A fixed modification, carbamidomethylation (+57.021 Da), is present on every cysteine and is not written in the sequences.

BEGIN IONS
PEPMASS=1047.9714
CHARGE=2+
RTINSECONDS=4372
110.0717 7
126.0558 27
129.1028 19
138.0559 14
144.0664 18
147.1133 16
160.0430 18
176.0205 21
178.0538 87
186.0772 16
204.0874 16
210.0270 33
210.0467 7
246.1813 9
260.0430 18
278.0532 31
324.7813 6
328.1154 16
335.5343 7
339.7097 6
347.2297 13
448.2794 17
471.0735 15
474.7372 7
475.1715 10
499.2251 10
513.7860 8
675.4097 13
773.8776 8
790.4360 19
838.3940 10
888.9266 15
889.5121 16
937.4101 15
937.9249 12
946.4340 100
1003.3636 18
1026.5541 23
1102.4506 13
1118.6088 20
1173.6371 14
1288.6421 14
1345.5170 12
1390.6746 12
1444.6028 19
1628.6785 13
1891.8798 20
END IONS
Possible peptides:
* DTEEEDFHVDQVTTVK with O-linked sugar of composition HexNAc1 (+203.079 Da); the site is not settled (prob. 90%)
Peaks accounted for: H immonium = 110.0717, y1-H2O = 129.1028, HexNAc fragment = 138.0559, HexNAc fragment = 144.0664, y1 = 147.1133, HexNAc-H2O = 186.0772, HexNAc = 204.0874, y2 = 246.1813, b3-H2O = 328.1154, y3 = 347.2297, y4 = 448.2794, b4 = 475.1715, y9++ = 513.7860, y6 = 675.4097, y13++ = 773.8776, y7 = 790.4360, y14++ = 838.3940, y15++ = 888.9266, y8 = 889.5121, Y0++ = 946.4340, b8 = 1003.3636, y9 = 1026.5541, b9 = 1102.4506, y10 = 1173.6371, y11 = 1288.6421, b11 = 1345.5170, b12 = 1444.6028, b14-H2O = 1628.6785, Y0 = 1891.8798

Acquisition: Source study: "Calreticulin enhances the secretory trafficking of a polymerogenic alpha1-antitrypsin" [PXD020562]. The biological material was derived from Homo sapiens. Digested with trypsin. Peptide fragmentation: HCD.